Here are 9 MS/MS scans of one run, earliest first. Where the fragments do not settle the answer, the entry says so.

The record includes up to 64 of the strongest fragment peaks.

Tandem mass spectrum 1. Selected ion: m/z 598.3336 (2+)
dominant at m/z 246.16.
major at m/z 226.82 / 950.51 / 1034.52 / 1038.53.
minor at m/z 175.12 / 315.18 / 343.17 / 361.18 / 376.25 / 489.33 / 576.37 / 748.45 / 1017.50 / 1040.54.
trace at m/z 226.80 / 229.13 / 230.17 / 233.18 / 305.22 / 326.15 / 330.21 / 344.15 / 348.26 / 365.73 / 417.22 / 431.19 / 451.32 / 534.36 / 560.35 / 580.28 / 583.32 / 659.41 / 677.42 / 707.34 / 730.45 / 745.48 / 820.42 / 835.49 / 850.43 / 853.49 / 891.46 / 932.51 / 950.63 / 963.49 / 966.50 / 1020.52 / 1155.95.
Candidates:
#1 [+304.2071]-ALSTASN[+0.9840]AR	99%
Modified residues: a TMTpro tag on the N-terminus and deamidation on N7; Monoisotopic mass: 1194.6529 Da; Backbone bonds with an ion: 8 of 8
Assignments: 175.12 = y1, 229.13 = y2-NH3, 246.16 = y2, 305.22 = whole tag, 343.17 = y3-H2O, 344.15 = y3-NH3, 348.26 = a1, 361.18 = y3, 376.25 = b1, 431.19 = y4-NH3, 489.33 = b2, 576.37 = b3, 659.41 = b4-H2O, 677.42 = b4, 707.34 = y7, 730.45 = b5-H2O, 748.45 = b5, 820.42 = y8, 835.49 = b6, 932.51 = b7-H2O, 950.51 = b7

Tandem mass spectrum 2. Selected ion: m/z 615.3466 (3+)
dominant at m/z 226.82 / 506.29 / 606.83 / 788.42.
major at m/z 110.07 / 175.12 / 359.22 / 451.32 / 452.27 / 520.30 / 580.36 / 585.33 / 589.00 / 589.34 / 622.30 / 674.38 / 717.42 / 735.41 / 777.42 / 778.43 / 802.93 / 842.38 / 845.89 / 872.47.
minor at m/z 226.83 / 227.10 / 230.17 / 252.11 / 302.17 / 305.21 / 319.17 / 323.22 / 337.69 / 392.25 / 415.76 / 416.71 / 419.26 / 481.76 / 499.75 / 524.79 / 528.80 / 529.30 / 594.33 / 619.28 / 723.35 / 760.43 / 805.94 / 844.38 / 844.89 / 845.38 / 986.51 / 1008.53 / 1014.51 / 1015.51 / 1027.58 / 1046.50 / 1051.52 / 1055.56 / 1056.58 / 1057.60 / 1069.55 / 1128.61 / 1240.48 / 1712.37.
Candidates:
#1 [+304.2071]-SNPANPEIHEK[+304.2071]	90%
Modified residues: a TMTpro tag on the N-terminus and a TMTpro tag on K11; Monoisotopic mass: 1843.0085 Da; Backbone bonds with an ion: 8 of 10
Assignments: 110.07 = Imm-H, 305.21 = whole tag, 359.22 = y3++, 392.25 = b1, 415.76 = y4++, 451.32 = y1, 506.29 = b2, 528.80 = y6++, 529.30 = y6++ M+1, 580.36 = y2, 585.33 = b3-H2O, 674.38 = b4, 717.42 = y3, 760.43 = a5, 788.42 = b5, 1014.51 = b7, 1015.51 = b7 M+1

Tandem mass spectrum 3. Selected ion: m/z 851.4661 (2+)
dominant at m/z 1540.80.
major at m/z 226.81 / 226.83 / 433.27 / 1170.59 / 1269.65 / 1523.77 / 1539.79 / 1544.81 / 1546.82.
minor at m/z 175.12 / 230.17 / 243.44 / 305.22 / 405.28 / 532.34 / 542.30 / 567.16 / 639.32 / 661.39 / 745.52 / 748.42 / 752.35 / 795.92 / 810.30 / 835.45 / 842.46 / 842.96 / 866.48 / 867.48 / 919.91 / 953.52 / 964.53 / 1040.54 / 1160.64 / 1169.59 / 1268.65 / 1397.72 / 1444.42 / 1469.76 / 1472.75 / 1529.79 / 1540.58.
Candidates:
#1 [+304.2071]-QVESSPLNPAQAR picked at isotope +1	99%
Modified residues: a TMTpro tag on the N-terminus; Monoisotopic mass: 1699.9178 Da; Backbone bonds with an ion: 7 of 12
Assignments: 175.12 = y1, 405.28 = a1, 433.27 = b1, 532.34 = b2, 542.30 = y5, 639.32 = y6-NH3, 661.39 = b3, 748.42 = b4, 835.45 = b5, 842.46 = precursor-NH3++, 842.96 = precursor-NH3++ M+1, 866.48 = y8, 867.48 = y8 M+1, 953.52 = y9, 1040.54 = y10, 1169.59 = y11, 1170.59 = y11 M+1, 1268.65 = y12, 1269.65 = y12 M+1

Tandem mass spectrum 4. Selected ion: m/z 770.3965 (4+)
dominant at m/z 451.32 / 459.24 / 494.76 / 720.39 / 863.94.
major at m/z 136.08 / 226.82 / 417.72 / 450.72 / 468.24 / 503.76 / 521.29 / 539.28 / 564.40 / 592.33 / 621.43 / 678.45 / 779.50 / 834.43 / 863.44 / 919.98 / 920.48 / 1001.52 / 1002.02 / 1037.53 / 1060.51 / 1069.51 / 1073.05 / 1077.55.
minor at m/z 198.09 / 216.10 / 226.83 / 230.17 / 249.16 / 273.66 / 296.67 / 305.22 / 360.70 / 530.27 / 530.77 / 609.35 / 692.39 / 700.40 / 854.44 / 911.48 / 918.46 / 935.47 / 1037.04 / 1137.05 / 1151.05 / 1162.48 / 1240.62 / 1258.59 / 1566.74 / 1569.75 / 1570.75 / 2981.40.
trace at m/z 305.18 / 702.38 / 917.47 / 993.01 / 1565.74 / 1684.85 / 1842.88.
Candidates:
#1 [+304.2071]-TDAQNTAAYIGN[-17.0265]GDRAETYTGGLK[+304.2071]	70%
Assignments: 136.08 = Imm-Y, 198.09 = internal-NT-H2O, 216.10 = internal-NT, 305.22 = whole tag, 451.32 = y1, 521.29 = b2, 564.40 = y2, 592.33 = b3, 621.43 = y3, 678.45 = y4, 692.39 = a4, 700.40 = y10++, 702.38 = b4-H2O, 720.39 = b4, 779.50 = y5, 834.43 = b5, 854.44 = y14-H2O++, 863.44 = y14++, 863.94 = y14++ M+1, 917.47 = b6-H2O, 919.98 = y15++, 920.48 = y15++ M+1, 935.47 = b6, 1001.52 = y16++, 1002.02 = y16++ M+1, 1037.04 = y17++, 1077.55 = b8, 1240.62 = b9

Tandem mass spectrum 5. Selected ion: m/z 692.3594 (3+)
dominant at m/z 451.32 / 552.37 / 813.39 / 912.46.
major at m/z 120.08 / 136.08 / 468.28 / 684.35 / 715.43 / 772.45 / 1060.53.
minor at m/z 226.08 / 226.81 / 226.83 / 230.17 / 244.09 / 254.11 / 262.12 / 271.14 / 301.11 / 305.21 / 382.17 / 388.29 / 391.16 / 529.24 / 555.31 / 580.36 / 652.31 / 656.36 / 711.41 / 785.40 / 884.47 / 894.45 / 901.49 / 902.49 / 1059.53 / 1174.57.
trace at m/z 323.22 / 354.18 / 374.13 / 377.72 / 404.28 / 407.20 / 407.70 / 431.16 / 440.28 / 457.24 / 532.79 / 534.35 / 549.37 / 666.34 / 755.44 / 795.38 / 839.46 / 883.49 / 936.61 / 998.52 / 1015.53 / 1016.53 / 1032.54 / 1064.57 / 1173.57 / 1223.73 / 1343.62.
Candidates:
#1 [+304.2071]-YSEEVFNEGYTK[+304.2071] picked at isotope +1	99%
Modified residues: a TMTpro tag on the N-terminus and a TMTpro tag on K12; Monoisotopic mass: 2073.0552 Da; Backbone bonds with an ion: 11 of 11; Protein's organism: Bdellovibrio bacteriovorus
Assignments: 120.08 = Imm-F, 136.08 = Imm-Y, 226.08 = internal-NE-H2O, 244.09 = internal-NE, 262.12 = internal-FN, 301.11 = internal-NEG, 305.21 = whole tag, 377.72 = y4-H2O++, 391.16 = internal-FNE, 440.28 = a1, 451.32 = y1, 468.28 = b1, 534.35 = y2-H2O, 552.37 = y2, 555.31 = b2, 656.36 = a3, 666.34 = b3-H2O, 684.35 = b3, 715.43 = y3, 772.45 = y4, 785.40 = a4, 795.38 = b4-H2O, 813.39 = b4, 883.49 = y5-H2O, 884.47 = y5-NH3, 894.45 = b5-H2O, 901.49 = y5, 902.49 = y5 M+1, 912.46 = b5, 1015.53 = y6, 1016.53 = y6 M+1, 1059.53 = b6, 1060.53 = b6 M+1, 1173.57 = b7, 1174.57 = b7 M+1

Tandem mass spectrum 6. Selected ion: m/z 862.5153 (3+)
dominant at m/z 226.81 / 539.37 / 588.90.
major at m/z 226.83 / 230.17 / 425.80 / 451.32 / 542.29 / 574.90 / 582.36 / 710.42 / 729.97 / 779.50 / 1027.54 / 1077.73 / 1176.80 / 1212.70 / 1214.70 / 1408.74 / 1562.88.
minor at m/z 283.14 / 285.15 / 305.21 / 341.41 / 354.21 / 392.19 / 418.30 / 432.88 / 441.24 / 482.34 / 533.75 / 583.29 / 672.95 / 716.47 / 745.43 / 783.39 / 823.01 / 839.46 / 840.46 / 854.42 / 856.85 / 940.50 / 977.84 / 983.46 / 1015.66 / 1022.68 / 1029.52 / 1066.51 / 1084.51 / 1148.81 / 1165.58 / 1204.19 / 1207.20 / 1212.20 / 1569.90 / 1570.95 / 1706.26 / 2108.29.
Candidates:
#1 [+304.2071]-LK[+304.2071]LNVPANVSTEQMK[+304.2071] picked at isotope +1	99%
Modified residues: a TMTpro tag on the N-terminus, a TMTpro tag on K2 and a TMTpro tag on K15; Monoisotopic mass: 2583.5240 Da; Backbone bonds with an ion: 13 of 14
Assignments: 283.14 = internal-PAN, 285.15 = internal-ANV, 305.21 = whole tag, 418.30 = b1, 425.80 = b2++, 451.32 = y1, 482.34 = b3++, 539.37 = b4++, 582.36 = y2, 588.90 = b5++, 672.95 = b7++, 710.42 = y3, 729.97 = b8++, 779.50 = b9++, 823.01 = b10++, 839.46 = y4, 840.46 = y4 M+1, 940.50 = y5, 1027.54 = y6, 1077.73 = b4, 1148.81 = a5, 1176.80 = b5, 1408.74 = y10

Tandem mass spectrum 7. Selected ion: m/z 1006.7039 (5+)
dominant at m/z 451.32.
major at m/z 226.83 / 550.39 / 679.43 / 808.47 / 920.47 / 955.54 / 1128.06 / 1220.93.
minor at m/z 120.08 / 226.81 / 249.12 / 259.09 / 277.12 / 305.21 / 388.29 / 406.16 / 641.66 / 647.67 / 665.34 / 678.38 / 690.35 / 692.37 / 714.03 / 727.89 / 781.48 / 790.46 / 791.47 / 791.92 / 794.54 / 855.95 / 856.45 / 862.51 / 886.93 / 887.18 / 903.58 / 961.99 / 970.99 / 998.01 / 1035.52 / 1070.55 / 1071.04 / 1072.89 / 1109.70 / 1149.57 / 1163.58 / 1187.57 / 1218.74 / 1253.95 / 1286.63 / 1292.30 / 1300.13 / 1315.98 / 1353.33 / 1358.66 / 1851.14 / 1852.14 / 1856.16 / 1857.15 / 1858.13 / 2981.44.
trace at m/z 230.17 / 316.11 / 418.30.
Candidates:
#1 [+304.2071]-LMEIAQQQHAQQQ[+0.9840]TAGADASANNAK[+304.2071]DDDVVDAEFEEVK[+304.2071] picked at isotope +1	45%
#2 [+304.2071]-LMEIAQQQHAQQ[+0.9840]QTAGADASANNAK[+304.2071]DDDVVDAEFEEVK[+304.2071] picked at isotope +1	40%
Assignments for the leading candidate: 120.08 = Imm-F, 249.12 = internal-EF-CO, 259.09 = internal-EE, 277.12 = internal-EF, 305.21 = whole tag, 316.11 = internal-DAE, 406.16 = internal-EFE, 418.30 = b1, 451.32 = y1, 550.39 = y2, 678.38 = b3, 679.43 = y3, 692.37 = b9++, 727.89 = b10++, 790.46 = y4-H2O, 791.47 = b4, 791.92 = b11++, 808.47 = y4, 855.95 = b12++, 856.45 = b12++ M+1, 862.51 = b5, 920.47 = b13++, 955.54 = y5, 961.99 = b14-H2O++, 970.99 = b14++, 1070.55 = b17++, 1071.04 = b17++ M+1, 1128.06 = b18++, 1149.57 = y27+++, 1163.58 = b19++, 1187.57 = b28+++, 1358.66 = b33+++

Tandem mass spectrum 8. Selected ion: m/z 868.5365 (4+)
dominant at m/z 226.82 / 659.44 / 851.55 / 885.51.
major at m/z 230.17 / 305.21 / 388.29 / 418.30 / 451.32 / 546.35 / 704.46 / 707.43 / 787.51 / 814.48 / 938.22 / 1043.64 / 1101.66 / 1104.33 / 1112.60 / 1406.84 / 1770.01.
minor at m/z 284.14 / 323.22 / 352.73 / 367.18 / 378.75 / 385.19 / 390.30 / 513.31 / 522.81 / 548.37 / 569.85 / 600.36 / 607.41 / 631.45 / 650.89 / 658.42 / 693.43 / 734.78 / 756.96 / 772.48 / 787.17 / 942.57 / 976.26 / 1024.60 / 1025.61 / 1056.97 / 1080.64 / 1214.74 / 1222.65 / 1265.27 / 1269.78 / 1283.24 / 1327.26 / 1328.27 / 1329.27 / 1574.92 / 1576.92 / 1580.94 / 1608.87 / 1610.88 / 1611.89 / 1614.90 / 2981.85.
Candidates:
#1 [+304.2071]-LQLPWTILK[+304.2071]PAGK[+304.2071]PSNPTSQLIR	90%
Modified residues: a TMTpro tag on the N-terminus, a TMTpro tag on K9 and a TMTpro tag on K13; Monoisotopic mass: 3470.0959 Da; Backbone bonds with an ion: 10 of 22; Protein's organism: Bdellovibrio bacteriovorus
Assignments: 284.14 = internal-PW, 305.21 = whole tag, 367.18 = internal-PWT-H2O, 385.19 = internal-PWT, 390.30 = a1, 418.30 = b1, 546.35 = b2, 631.45 = a3, 658.42 = internal-K[+304.2071]PAG, 659.44 = b3, 734.78 = y15+++, 772.48 = y16+++, 787.17 = b13+++, 787.51 = b13+++ M+1, 814.48 = y7, 851.55 = b9++, 885.51 = y14++, 938.22 = y20+++, 942.57 = b5, 1025.61 = b6-H2O, 1101.66 = y15++, 1112.60 = y10, 1214.74 = y17++, 1265.27 = y18++, 1269.78 = b8, 1406.84 = y20++, 1770.01 = y14

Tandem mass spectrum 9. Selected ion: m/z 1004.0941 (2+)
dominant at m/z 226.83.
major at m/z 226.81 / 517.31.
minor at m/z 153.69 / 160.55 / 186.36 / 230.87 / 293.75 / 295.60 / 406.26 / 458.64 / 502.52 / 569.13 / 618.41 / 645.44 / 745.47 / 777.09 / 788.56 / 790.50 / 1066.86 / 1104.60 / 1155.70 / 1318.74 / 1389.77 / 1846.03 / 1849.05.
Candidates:
#1 [+304.2071]-TLVATLPVYLN[+0.9840]ALTGR	85%
Modified residues: a TMTpro tag on the N-terminus and deamidation on N11; Monoisotopic mass: 2006.1737 Da; Backbone bonds with an ion: 6 of 15; Protein's organism: Bdellovibrio bacteriovorus
Assignments: 406.26 = b1, 517.31 = y5, 618.41 = b3, 790.50 = b5, 1104.60 = y10, 1318.74 = y12, 1389.77 = y13

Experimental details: Digestion of the proteins employed trypsin. Acquired on Orbitrap Fusion Lumos.